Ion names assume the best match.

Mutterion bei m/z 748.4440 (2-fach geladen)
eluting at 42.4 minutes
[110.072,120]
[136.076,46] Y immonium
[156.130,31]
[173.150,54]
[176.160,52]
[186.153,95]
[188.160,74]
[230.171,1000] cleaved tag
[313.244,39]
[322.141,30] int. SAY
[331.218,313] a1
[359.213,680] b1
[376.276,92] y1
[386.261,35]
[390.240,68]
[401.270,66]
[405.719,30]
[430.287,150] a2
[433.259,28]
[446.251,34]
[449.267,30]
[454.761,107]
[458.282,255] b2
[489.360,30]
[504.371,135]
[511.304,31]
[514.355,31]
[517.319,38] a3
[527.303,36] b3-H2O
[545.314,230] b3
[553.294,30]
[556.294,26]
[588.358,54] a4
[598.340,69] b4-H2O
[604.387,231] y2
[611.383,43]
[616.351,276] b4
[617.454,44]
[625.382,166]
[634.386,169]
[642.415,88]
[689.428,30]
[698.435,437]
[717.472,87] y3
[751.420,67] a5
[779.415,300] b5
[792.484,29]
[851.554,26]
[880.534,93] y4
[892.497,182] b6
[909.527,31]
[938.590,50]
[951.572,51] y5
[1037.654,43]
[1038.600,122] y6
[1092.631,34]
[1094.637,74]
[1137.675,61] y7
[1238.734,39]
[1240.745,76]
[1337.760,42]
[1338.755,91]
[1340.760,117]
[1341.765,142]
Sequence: [TMT6plex]-EVSAYIK[Succinyl]K[TMT6plex] (90%)
Mods: a TMT 6/10/11-plex tag on the N-terminus, succinylation on K7 and a TMT 6/10/11-plex tag on K8
Elemental formula: C63[13C]8H116N12[15N]2O20
Precursor mass error: +2.3 ppm
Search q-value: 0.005
Source protein: Elongation factor 1-alpha 2 (Eef1a2, P62631)
Location: 173-180
Order taken from the database: none

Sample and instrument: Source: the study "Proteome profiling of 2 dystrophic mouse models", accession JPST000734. Derived from Mus musculus. Sample details: strain: C57BL/6 background; material: tibialis anterior muscle; health: mixed: healthy and Duchenne muscular dystrophy models; time: 16 weeks of age; multiplexed genotypes: wild type, mdx, mdx52 (3 mice each); fraction: IEF fraction 50. The digest was prepared with trypsin. MS2 spectra: HCD, acquired on Q Exactive.